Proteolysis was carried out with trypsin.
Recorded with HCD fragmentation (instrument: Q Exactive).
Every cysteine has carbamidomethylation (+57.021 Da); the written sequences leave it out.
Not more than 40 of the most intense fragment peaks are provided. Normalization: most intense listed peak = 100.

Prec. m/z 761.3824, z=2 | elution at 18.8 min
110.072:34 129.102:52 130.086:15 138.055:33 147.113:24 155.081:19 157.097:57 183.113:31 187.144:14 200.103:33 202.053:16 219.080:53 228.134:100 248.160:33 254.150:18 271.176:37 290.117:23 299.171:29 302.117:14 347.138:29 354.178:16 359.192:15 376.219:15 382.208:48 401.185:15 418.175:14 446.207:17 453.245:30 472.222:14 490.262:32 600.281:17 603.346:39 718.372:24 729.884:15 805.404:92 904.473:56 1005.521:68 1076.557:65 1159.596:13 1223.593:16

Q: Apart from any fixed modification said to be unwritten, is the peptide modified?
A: Yes, specifically oxidation on M5.

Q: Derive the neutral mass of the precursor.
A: In daltons, 1520.750, from (m/z − 1.00728) × 2.

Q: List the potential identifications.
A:
#1 VGAAM(ox)ATVSDLNQTK (0.99)

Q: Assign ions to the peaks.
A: y1 at 147.113; y2 at 248.160; y3 at 376.219; y4 at 490.262; y5 at 603.346; y6 at 718.372; y7 at 805.404; y8 at 904.473; y9 at 1005.521; y10 at 1076.557; y11 at 1223.593; b2 at 157.097; b3 at 228.134; b4 at 299.171; b5 at 446.207; y1-NH3 at 130.086; y3-NH3 at 359.192; y11-CH4SO at 1159.596; b5-CH4SO at 382.208; b6-CH4SO at 453.245; b7-H2O at 600.281; a2 at 129.102; a4 at 271.176; int GAA at 200.103; int AM(ox) at 219.080; int AAM(ox) at 290.117; int GAAM(ox) at 347.138

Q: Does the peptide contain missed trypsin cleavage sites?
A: No missed cleavages.

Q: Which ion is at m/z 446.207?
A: Ion: b5. m/z: 446.207. Corresponds to the first 5 residues (VGAAM), charge 1+.

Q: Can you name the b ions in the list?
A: b2, b3, b4 and b5.

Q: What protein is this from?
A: Flagellar motor switch protein FliG (fliG, B6EJD7), residues 56 to 70.